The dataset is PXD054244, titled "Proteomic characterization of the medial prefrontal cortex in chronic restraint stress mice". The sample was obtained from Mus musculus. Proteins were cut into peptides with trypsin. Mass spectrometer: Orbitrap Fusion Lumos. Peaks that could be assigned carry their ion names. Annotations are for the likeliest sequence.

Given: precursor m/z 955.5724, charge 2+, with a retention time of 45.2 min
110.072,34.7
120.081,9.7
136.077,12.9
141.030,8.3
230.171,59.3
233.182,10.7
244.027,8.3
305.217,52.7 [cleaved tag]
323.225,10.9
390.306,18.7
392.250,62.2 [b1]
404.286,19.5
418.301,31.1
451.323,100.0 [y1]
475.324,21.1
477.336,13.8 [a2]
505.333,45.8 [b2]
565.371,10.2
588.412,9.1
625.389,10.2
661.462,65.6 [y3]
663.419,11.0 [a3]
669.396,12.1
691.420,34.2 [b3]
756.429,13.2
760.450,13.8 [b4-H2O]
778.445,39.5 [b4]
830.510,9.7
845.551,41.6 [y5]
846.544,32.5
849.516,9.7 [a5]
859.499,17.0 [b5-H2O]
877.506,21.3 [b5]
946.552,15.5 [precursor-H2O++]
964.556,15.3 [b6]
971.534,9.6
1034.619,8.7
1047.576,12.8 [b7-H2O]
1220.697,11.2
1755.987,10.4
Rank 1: (tmtpro)-SIWSVSTPSPIK(tmtpro)
Conf.: 99%
Modifications: a TMTpro tag on the N-terminus and a TMTpro tag on K12 | Mass error: +6.9 ppm | Bond coverage: 9 of 11 | Protein's organism: Mus musculus